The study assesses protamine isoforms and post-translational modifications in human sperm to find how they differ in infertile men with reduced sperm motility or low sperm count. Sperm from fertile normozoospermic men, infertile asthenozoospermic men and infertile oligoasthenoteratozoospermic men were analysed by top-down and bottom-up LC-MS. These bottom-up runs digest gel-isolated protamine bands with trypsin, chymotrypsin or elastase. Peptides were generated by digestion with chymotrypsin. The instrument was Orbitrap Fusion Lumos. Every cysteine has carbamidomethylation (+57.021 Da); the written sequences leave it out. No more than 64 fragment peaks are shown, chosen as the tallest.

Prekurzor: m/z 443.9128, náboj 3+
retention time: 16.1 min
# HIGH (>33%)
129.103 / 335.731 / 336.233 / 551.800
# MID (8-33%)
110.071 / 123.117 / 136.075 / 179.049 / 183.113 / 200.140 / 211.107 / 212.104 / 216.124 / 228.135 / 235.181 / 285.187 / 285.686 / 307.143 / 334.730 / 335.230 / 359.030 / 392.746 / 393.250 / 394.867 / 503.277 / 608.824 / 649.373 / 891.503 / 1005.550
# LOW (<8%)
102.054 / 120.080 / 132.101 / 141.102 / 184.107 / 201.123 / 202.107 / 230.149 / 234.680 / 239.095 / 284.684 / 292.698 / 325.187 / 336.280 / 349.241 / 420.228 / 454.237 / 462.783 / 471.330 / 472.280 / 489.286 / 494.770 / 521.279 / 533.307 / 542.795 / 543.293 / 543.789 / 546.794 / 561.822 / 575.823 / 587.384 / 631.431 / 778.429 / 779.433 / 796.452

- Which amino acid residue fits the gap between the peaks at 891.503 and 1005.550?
  The spacing comes out at 114.047. That corresponds to asparagine (N), residue mass 114.043.

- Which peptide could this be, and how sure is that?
  LNPNLEKTIKC (almost certain)

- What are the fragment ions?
  551.800 [y(9)^2]; 179.049 [y(1)]; 228.135 [b(2)]; 307.143 [y(2)]; 211.107 [b(2)-NH3]; 503.277 [y(8)^2]; 891.503 [y(7)]; 200.140 [a(2)]; 1005.550 [y(8)]; 608.824 [y(10)^2]; 649.373 [y(5)]; 325.187 [b(3)]; 543.789 [y(9)-NH3^2 13C]; 543.293 [y(9)-NH3^2]; 102.054 [immonium E]; 202.107 [y(3)-NH3^2]; 420.228 [y(3)]; 542.795 [y(9)-H2O^2]; 521.279 [y(4)]; 472.280 [internal LEKT]; 471.330 [internal KTIK]

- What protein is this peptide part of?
  Lysozyme-like protein 4 (LYZL4, Q96KX0), residues 100 to 110.